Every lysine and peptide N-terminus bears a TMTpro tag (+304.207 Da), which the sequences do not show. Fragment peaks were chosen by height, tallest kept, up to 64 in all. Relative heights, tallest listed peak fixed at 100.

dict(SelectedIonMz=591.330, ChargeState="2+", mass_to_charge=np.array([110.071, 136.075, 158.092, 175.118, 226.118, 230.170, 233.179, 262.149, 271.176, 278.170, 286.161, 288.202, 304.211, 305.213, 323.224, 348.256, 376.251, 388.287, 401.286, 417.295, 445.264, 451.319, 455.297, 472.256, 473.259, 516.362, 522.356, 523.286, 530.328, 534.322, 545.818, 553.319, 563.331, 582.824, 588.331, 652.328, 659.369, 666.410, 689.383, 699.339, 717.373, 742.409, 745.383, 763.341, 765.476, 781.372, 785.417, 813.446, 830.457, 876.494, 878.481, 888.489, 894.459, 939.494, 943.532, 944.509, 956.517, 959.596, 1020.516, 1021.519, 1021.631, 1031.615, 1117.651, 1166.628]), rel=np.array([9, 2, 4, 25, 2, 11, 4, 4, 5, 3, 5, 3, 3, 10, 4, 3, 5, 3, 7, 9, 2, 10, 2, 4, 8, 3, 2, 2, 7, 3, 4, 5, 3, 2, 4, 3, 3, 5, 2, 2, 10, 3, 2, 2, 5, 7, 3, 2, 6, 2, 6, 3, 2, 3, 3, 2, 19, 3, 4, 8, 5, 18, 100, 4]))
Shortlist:
- AM[Oxidation]EEILR	0.85
- AM[Oxidation]EELLR	0.15
The sequence fits with Ile and with Leu.
Modified residues: oxidation on M2; Elemental formula: C44[13C]7H89N11[15N]2O16S; Explained intensity: 26%; Backbone bonds with an ion: 6 of 6
Annotation (first sequence):
175.118 y1
288.202 y2
401.286 y3
530.328 y4
659.369 y5
376.251 b1
523.286 b2
652.328 b3
781.372 b4
894.459 b5
158.092 y1-NH3
271.176 y2-NH3
742.409 y6-CH4SO
588.331 b3-CH4SO
717.373 b4-CH4SO
830.457 b5-CH4SO
348.256 a1
305.213 tag ion

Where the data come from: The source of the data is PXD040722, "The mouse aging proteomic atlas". Species of origin: Mus musculus. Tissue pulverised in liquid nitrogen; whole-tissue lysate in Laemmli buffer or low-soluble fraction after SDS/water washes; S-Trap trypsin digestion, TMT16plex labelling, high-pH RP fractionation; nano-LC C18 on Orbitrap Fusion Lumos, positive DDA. Peptides were produced with trypsin as the protease. Recorded on Orbitrap Fusion Lumos.